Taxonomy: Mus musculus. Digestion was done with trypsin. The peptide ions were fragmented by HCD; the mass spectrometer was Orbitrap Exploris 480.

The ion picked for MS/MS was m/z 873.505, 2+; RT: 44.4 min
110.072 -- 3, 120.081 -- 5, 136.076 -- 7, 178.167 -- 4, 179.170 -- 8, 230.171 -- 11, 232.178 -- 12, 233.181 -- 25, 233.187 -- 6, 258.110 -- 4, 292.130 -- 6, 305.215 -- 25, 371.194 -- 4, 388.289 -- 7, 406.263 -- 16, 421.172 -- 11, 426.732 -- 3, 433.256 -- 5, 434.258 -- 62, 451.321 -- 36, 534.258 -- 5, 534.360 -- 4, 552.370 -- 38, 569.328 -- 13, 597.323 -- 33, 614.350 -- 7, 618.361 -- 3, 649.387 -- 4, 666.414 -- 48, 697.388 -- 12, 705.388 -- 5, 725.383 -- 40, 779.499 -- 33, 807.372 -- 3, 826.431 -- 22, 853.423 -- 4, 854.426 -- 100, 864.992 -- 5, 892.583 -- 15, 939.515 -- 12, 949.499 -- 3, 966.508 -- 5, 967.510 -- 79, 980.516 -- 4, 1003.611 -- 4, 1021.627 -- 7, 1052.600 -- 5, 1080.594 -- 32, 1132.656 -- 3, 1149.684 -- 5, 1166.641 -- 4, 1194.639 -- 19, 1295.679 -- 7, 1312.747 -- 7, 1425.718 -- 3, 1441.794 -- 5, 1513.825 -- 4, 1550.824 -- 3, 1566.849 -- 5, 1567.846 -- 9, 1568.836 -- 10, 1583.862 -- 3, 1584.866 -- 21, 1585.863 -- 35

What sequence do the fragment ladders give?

Precursor (2+) at m/z 873.505: neutral mass 1744.995 Da.

In the y series, reading runs from the C-terminus and begins at water plus a proton (19.018):
y1 451.321: +432.303 = K(+304.21)
y2 552.370: +101.049 = T
y3 666.414: +114.044 = N
y4 779.499: +113.085 = L/I
y5 892.583: +113.084 = L/I
y6 1021.627: +129.044 = E
y7 1149.684: +128.057 = Q
y8 1312.747: +163.063 = Y
Gap from the last y ion to MH+: 433.26 = E with the terminal +304.21

From the N-terminus, the b series, with one proton (1.007) as its origin:
b1 434.258: +433.251 = E with the terminal +304.21
b2 597.323: +163.065 = Y
b3 725.383: +128.060 = Q
b4 854.426: +129.043 = E
b5 967.510: +113.084 = L/I
b6 1080.594: +113.084 = L/I
b7 1194.639: +114.045 = N
b8 1295.679: +101.040 = T
Spacing between the final b ion and MH+ minus water: 432.31 = K(+304.21)

Answer: the peptide is (tmtpro)-EYQELLNTK(tmtpro), with calculated mass 1744.986 Da. The steps do not tell L from I, so the letters chosen there are not shown by the ladders.

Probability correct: 0.99
Peaks accounted for:
- 854.426: b4
- 967.510: b5
- 434.258: b1
- 666.414: y3
- 725.383: b3
- 552.370: y2
- 451.321: y1
- 597.323: b2
- 779.499: y4
- 1080.594: b6
- 305.215: tag ion
- 826.431: a4
- 1194.639: b7
- 406.263: a1
- 892.583: y5
- 569.328: a2
- 939.515: a5
- 697.388: a3
- 421.172: internal YQE
- 1021.627: y6
- 1312.747: y8
- 1295.679: b8
- 136.076: imm. Y
- 292.130: internal YQ
- 1052.600: a6
- 864.992: parent-NH3++
- 1149.684: y7
- 534.258: internal YQEL
- 371.194: internal QEL
- 1003.611: y6-H2O
- 258.110: internal QE
- 534.360: y2-H2O
- 649.387: y3-NH3
- 1166.641: a7
- 949.499: b5-H2O
- 1132.656: y7-NH3